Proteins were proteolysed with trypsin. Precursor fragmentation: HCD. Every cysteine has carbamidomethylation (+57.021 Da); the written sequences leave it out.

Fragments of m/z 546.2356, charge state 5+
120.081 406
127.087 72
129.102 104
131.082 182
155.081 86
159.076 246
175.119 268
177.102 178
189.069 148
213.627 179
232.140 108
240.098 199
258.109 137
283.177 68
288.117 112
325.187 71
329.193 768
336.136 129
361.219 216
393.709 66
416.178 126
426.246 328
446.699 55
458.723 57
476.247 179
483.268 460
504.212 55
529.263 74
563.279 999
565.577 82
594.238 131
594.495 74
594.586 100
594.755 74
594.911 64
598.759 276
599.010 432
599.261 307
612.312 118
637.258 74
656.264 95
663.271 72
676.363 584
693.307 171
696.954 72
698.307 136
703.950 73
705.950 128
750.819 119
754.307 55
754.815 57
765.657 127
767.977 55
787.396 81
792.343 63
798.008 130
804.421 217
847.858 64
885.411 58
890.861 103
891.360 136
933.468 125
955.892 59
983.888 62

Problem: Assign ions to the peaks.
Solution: y1 at 175.12; y2 at 232.14; y3 at 329.19; y4 at 426.25; y4++ at 213.63; y5 at 483.27; y6 at 612.31; y9 at 885.41; y14++ at 693.31; y15++ at 750.82; y17++ at 847.86; y17+++ at 565.58; y21+++ at 703.95; y23+++ at 765.66; y24+++ at 798.01; b2 at 189.07; b3 at 336.14; b21+++ at 705.95; b23+++ at 767.98; b13-NH3++ at 663.27; int. PG-CO at 127.09; int. PG at 155.08; int. PGK at 283.18; imm(F) at 120.08

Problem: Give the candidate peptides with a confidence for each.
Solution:
1) MGFPGKDGQDGHDGDRGDSGEEGPPGR (confident, 99%)

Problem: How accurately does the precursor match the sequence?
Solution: The calculated m/z comes out at 546.2348, for an error of +1.5 ppm.

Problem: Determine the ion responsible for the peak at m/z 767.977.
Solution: For m/z 767.977, the assignment is b23+++: the first 23 residues (MGFPGKDGQDGHDGDRGDSGEEG), charge 3+.

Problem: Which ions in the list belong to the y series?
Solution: y1, y2, y3, y4, y5, y6, y9, y14, y15, y17, y21, y23 and y24.